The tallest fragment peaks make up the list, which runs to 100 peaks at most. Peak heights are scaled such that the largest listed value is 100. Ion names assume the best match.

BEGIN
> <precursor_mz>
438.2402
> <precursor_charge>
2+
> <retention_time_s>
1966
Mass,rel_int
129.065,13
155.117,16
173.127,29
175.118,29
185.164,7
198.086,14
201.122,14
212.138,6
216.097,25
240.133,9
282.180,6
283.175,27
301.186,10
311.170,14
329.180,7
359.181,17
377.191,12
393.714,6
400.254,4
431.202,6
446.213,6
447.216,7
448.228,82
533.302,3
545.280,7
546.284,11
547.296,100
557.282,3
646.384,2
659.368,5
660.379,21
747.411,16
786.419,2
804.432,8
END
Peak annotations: 175.118 y1, 377.191 y2, 448.228 y3, 547.296 y4, 660.379 y5, 747.411 y6, 804.432 y7, 129.065 b2, 216.097 b3, 329.180 b4, 359.181 y2-H2O, 431.202 y3-NH3, 786.419 y7-H2O, 393.714 y7-H2O++, 198.086 b3-H2O, 311.170 b4-H2O, 301.186 a4, 173.127 internal SL-CO, 201.122 internal SL
Assignment: AGSLVAW[Oxidation]R (prob. 90%)
Modified residues: oxidation on W7
Theoretical neutral mass: 874.4661 Da
Explained intensity: 79%
Backbone bonds with an ion: 7 of 7
Taxon: Mycolicibacterium smegmatis

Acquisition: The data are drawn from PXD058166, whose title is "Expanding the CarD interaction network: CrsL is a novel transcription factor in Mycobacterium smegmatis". The analysed material came from Mycolicibacterium smegmatis. Anti-FLAG M2 resin immunoprecipitation from lysates, elution with 3x FLAG peptide, tryptic digestion; nanoLC on Acclaim PepMap100 50 cm column coupled to Orbitrap Fusion Lumos, label-free. Proteolytic enzyme: trypsin. Instrument and fragmentation method: Orbitrap Fusion Lumos, HCD.